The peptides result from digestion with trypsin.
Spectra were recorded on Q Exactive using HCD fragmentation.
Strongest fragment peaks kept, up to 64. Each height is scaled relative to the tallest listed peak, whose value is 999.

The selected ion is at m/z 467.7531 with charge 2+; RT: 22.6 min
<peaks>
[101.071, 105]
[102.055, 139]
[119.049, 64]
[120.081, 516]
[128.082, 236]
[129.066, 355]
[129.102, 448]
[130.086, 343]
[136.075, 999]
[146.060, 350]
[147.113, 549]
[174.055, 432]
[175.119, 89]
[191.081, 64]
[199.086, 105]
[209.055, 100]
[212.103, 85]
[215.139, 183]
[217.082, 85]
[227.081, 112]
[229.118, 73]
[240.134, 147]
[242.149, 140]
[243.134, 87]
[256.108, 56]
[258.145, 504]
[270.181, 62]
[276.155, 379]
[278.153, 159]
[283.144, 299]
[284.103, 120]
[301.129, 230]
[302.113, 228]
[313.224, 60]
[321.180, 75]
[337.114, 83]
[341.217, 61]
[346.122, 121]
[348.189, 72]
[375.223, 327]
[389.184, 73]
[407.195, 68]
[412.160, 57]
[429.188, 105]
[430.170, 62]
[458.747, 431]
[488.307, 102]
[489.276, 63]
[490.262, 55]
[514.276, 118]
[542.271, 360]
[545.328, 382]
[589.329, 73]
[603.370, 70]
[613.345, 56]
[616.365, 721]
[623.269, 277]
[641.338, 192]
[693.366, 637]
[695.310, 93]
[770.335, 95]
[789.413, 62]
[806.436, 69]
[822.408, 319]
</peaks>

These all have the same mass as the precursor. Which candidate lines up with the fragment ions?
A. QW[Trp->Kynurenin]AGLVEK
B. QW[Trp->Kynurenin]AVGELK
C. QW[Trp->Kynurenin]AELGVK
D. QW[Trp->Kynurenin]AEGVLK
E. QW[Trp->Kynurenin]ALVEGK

Candidate A: QW[Trp->Kynurenin]AGLVEK.

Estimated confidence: fairly high
Assigned peaks:
ion	m/z
y1 +K	147.113
y2 +E	276.155
y3 +V	375.223
y4 +L	488.307
y5 +G	545.328
y6 +A	616.365
y7 +W[Trp->Kynurenin]	806.436
y1-H2O	129.102
y1-NH3	130.086
y2-H2O	258.145
y7-NH3	789.413
b2-H2O	301.129
b2-NH3	302.113
b4-H2O	429.188
b4-NH3	430.170
b5-H2O	542.271
b6-H2O	641.338
a1	101.071
precursor-H2O++	458.747
internal AGL	242.149
internal GLV	270.181
internal AGLV	341.217
Imm-E	102.055